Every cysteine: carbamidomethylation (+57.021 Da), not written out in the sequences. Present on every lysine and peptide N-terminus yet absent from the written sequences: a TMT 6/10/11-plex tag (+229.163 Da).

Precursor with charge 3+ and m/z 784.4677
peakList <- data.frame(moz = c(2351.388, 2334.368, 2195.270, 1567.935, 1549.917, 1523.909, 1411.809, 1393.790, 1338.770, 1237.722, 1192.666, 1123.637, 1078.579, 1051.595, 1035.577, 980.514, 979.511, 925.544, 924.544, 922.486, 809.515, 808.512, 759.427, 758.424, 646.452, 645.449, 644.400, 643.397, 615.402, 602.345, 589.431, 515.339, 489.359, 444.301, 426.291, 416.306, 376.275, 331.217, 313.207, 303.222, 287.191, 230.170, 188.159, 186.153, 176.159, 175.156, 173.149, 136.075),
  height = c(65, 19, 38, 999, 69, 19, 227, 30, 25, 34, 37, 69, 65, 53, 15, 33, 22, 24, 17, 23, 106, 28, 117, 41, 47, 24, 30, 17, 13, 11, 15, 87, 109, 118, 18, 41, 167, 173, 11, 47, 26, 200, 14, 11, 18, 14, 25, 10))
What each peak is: 230.170 cleaved tag, 376.275 y1+, 602.345 b3+, 924.544 y13-NH3++, 2351.388 precursor+
First choice: RTDIFGVEETAIGKK
Match confidence: tentative, 60%
Other candidates: none of these (tentative, 40%)
Observed mass: 2350.381 Da

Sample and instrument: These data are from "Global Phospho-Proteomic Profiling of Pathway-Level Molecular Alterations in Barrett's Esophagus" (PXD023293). Source species: Homo sapiens. The sample: material: esophageal biopsy; multiplexed: Barrett's esophagus, paired adjacent normal and non-Barrett's control biopsies. Protein digestion was performed with trypsin. The mass spectrometer was Q Exactive HF-X. Fragments with a clear isotope pattern were recalculated as singly charged ions.